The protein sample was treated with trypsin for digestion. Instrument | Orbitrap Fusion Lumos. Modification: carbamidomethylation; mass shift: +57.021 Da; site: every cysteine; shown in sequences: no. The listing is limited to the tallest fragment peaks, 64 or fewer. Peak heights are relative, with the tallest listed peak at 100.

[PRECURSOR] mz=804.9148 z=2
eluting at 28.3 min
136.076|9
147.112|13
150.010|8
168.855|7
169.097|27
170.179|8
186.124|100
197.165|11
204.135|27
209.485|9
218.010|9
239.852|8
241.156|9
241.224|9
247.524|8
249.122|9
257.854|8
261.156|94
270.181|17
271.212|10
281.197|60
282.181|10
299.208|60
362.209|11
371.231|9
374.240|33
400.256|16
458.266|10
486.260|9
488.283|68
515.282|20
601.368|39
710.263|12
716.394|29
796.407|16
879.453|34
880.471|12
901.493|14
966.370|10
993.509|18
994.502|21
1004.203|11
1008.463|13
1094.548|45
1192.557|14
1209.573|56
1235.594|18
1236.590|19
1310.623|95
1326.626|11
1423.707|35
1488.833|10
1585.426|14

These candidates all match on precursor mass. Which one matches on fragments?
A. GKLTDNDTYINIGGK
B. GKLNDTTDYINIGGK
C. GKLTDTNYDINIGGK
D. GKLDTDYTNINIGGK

C
b and y ions matched: 16 for A, 13 for B, 19 for C and 14 for D.

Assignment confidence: 0.99
Ion assignments:
| m/z | ion |
|---|---|
| 136.076 | immonium Y |
| 147.112 | y1 |
| 169.097 | b2-NH3 |
| 186.124 | b2 |
| 204.135 | y2 |
| 261.156 | y3 |
| 271.212 | a3 |
| 281.197 | b3-H2O |
| 282.181 | b3-NH3 |
| 299.208 | b3 |
| 374.240 | y4 |
| 400.256 | b4 |
| 488.283 | y5 |
| 515.282 | b5 |
| 601.368 | y6 |
| 716.394 | y7 |
| 796.407 | parent-NH3 2+ |
| 879.453 | y8 |
| 993.509 | y9 |
| 1008.463 | b9 |
| 1094.548 | y10 |
| 1192.557 | y11-NH3 |
| 1209.573 | y11 |
| 1235.594 | b11 |
| 1236.590 | b11 iso1 |
| 1310.623 | y12 |
| 1423.707 | y13 |